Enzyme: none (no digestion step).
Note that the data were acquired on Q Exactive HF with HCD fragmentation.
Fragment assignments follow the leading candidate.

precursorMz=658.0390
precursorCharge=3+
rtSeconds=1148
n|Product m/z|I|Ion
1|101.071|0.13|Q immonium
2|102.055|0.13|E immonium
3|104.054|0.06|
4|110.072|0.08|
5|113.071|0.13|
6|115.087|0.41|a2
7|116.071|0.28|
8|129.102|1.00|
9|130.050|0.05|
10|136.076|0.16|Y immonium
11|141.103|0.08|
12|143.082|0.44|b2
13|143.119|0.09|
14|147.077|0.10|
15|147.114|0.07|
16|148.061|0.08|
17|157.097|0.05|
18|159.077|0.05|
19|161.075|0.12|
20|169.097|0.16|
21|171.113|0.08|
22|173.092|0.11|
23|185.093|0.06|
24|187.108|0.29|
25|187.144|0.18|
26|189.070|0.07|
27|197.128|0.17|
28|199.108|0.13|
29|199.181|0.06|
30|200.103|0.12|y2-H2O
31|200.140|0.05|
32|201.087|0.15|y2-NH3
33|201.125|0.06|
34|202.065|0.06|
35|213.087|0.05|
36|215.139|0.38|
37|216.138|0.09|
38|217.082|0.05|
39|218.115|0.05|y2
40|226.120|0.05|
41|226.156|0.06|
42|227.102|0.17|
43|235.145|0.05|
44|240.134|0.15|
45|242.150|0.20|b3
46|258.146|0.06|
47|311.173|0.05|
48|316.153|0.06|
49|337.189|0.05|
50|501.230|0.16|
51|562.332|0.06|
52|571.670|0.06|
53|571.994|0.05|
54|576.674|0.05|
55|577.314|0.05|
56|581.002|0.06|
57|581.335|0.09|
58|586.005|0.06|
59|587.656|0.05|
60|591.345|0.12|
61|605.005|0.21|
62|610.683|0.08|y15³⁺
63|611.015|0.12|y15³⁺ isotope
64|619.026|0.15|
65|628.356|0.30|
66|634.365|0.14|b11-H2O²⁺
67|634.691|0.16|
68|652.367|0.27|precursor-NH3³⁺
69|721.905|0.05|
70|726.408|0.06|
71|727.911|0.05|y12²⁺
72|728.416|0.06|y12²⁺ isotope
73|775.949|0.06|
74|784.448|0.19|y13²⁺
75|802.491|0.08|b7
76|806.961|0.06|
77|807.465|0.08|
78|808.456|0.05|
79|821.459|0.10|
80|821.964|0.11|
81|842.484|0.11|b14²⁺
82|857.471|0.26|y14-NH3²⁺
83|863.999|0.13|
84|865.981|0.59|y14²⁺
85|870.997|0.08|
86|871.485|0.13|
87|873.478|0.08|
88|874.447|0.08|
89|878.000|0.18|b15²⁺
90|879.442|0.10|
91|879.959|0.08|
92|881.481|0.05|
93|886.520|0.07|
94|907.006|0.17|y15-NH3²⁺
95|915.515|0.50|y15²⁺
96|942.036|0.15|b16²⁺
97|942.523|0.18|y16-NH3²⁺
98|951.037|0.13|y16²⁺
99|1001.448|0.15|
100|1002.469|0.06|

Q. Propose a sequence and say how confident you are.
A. AAVYLRKPEKERIEAQA
Posterior probability: 99%
Competing matches: none